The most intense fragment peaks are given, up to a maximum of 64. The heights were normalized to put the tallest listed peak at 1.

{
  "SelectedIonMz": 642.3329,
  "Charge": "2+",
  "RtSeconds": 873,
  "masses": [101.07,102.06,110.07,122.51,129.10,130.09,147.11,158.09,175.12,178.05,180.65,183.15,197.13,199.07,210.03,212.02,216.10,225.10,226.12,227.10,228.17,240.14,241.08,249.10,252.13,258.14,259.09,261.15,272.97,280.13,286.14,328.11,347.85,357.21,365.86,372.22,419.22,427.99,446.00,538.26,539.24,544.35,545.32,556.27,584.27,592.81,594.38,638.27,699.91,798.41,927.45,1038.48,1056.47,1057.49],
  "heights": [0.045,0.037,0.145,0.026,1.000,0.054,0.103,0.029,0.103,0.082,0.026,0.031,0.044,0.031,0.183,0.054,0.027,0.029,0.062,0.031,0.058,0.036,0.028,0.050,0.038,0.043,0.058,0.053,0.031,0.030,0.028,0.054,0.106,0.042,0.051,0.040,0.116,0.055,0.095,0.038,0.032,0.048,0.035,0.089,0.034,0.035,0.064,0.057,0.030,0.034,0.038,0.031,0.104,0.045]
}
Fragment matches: 147.11 [y1 +K] | 261.15 [y2 +N] | 419.22 [y4 +SA] | 556.27 [y5 +H] | 798.41 [y7 +EI] | 927.45 [y8 +E] | 1056.47 [y9 +E] | 592.81 [y10^2 +K] | 228.17 [b2 +VK] | 357.21 [b3 +E] | 129.10 [y1-H2O] | 130.09 [y1-NH3] | 538.26 [y5-H2O] | 1038.48 [y9-H2O] | 584.27 [y10-NH3^2] | 102.06 [Imm-E] | 110.07 [Imm-H] | 1057.49 [y9 13C]
Leading candidate: VKEEEIHSANK
Certainty: 99%
Could also be: none close
Molecular formula: C54H90N16O20
Precursor mass error: -0.4 ppm
Share of listed intensity explained: 53%
Cleavages seen: 8 of 10
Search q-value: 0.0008
Protein match: Rho guanine nucleotide exchange factor 10-like protein (Arhgef10l, A2AWP8)
Residues: 699-709
Species: Mus musculus

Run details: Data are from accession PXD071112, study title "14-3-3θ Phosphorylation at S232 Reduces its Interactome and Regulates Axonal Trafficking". The biological material was derived from Mus musculus. Experimental condition: material: cerebral cortex; genotype: 14-3-3θ S232A knock-in; sex: male; time: 3 months of age; extract: anti-14-3-3θ immunoprecipitation. The peptides come from proteins digested with trypsin. Spectra were recorded on LTQ Orbitrap Velos using HCD fragmentation.